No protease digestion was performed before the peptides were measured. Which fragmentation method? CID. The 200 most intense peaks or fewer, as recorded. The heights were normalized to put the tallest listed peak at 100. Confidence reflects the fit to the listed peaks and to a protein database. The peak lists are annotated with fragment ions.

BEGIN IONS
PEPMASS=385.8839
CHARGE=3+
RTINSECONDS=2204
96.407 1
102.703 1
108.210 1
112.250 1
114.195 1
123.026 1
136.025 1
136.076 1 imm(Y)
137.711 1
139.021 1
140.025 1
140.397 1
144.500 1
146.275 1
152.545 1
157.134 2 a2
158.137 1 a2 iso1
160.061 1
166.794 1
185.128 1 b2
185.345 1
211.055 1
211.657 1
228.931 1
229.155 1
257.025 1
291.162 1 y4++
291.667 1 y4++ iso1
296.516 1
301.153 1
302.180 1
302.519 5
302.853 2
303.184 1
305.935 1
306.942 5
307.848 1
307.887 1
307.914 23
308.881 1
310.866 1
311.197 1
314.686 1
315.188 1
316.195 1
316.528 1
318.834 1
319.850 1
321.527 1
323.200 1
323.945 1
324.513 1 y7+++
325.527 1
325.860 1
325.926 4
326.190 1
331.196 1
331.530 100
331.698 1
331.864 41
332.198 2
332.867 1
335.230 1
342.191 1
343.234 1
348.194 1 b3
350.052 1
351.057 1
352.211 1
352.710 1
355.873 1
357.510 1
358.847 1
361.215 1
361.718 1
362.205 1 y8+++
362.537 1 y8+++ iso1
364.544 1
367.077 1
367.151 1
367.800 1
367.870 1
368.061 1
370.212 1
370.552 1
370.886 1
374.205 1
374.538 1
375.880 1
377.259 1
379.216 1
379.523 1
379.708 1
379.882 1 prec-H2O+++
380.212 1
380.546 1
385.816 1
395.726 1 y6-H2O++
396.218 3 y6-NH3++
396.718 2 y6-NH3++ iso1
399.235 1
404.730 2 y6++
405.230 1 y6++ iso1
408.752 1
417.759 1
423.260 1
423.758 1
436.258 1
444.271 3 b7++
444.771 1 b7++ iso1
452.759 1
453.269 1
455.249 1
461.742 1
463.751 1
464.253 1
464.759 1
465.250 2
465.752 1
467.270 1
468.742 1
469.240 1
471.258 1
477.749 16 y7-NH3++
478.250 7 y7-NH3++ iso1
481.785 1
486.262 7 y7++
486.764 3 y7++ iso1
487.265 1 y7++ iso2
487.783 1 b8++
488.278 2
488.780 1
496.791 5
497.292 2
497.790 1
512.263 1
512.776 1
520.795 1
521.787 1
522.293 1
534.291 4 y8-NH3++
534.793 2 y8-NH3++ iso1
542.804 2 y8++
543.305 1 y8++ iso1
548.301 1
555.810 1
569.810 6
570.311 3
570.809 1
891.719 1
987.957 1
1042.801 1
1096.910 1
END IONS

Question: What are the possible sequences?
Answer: ALYARRRSY
Reliability: 99%